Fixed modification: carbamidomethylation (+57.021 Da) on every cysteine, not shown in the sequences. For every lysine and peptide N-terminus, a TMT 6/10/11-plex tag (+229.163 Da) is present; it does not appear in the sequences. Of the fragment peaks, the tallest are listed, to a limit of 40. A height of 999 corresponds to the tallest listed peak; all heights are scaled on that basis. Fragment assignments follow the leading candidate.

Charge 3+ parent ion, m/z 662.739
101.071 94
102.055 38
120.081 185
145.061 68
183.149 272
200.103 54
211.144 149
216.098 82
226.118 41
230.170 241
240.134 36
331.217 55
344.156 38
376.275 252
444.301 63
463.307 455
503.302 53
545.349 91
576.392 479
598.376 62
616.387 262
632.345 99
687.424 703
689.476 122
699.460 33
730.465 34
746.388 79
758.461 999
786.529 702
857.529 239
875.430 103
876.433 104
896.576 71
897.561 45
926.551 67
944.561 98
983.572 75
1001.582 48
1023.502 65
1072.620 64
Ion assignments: y1 +K = 376.275, y2 +S = 463.307, y3 +L = 576.392, y4 +I = 689.476, y5 +P = 786.529, b1 +T = 331.217, b2 +L = 444.301, b3 +T = 545.349, b4 +A = 616.387, b5 +A = 687.424, b6 +A = 758.461, b7 +V = 857.529, b8 +S = 944.561, b9 +G = 1001.582, b10 +A = 1072.620, y6-H2O = 896.576, y6-NH3 = 897.561, b4-H2O = 598.376, b8-H2O = 926.551, b9-H2O = 983.572, a6 = 730.465, int. SG = 145.061, int. PI-CO = 183.149, int. AQ = 200.103, int. PI = 211.144, int. SGA = 216.098, int. QP = 226.118, int. SGAQ = 344.156, imm Q = 101.071, tag ion = 230.170
Sequence: TLTAAAVSGAQPILSK
Est. probability: 0.99
Modifications: only the fixed ones
Molecular formula: C83[13C]8H158N20[15N]2O26
Share of listed intensity explained: 88%
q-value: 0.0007
From protein: Perilipin-3 (PLIN3, O60664)
Protein's organism: Homo sapiens
Precursor neutral mass: 1985.195 Da

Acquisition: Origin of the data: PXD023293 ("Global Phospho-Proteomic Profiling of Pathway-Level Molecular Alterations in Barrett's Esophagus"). This one is from Homo sapiens. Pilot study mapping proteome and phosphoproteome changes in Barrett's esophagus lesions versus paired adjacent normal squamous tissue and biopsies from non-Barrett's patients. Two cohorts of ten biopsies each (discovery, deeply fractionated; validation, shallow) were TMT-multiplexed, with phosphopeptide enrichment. Digested with trypsin. Acquired on Q Exactive HF-X. The peak lists were processed by MaxQuant, which moves fragments of known charge to their 1+ m/z.